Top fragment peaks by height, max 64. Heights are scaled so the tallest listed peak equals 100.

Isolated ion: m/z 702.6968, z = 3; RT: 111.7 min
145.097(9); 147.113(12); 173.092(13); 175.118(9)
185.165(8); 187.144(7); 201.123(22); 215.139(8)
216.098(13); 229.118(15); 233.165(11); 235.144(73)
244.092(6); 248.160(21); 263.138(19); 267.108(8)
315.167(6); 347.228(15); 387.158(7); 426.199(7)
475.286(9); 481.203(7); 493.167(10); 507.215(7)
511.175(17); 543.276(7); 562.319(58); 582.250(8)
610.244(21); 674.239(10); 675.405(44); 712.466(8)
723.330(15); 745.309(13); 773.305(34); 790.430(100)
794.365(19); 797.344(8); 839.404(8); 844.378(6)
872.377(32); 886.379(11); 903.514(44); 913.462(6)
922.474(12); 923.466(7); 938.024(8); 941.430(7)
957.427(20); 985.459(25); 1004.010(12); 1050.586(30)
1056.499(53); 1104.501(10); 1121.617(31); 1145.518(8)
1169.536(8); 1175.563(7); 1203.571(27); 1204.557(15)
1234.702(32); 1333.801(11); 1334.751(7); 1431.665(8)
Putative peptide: VYEDEHVLAFLDISQVTK (99%)
Calculated mass: 2105.0681 Da; Explained intensity: 72%; Cleavages seen: 14 of 17; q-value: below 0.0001; Protein: Hit-family hydrolase (BATR1942_02645, A0ABM5LU96)
Identified fragments: 790.43 is y7 | 235.14 is a2 | 562.32 is y5 | 1056.50 is b9 | 675.41 is y6 | 903.51 is y8 | 773.31 is b6 | 1234.70 is y11 | 872.38 is b7 | 1121.62 is y10 | 1050.59 is y9 | 1203.57 is b10 | 985.46 is b8 | 201.12 is internal IS | 248.16 is y2 | 263.14 is b2 | 511.18 is internal EDEH | 347.23 is y3 | 229.12 is internal LD | 216.10 is internal SQ | 745.31 is a6 | 1004.01 is y17(2+) | 922.47 is y16(2+) | 147.11 is y1 | 475.29 is y4 | 1431.67 is b12 | 267.11 is internal EH | 481.20 is internal DEHV | 387.16 is b6(2+) | 844.38 is a7 | 315.17 is internal SQV | 913.46 is y16-H2O(2+)

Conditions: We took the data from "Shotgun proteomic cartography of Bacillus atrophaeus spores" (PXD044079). The origin of the sample is Bacillus atrophaeus ATCC 9372. Sample details: strain: ATCC 9372; material: spores; extract: SDS-PAGE single band, trypsin digest. Proteins were digested with trypsin. Measurements were performed with Q Exactive HF as the instrument.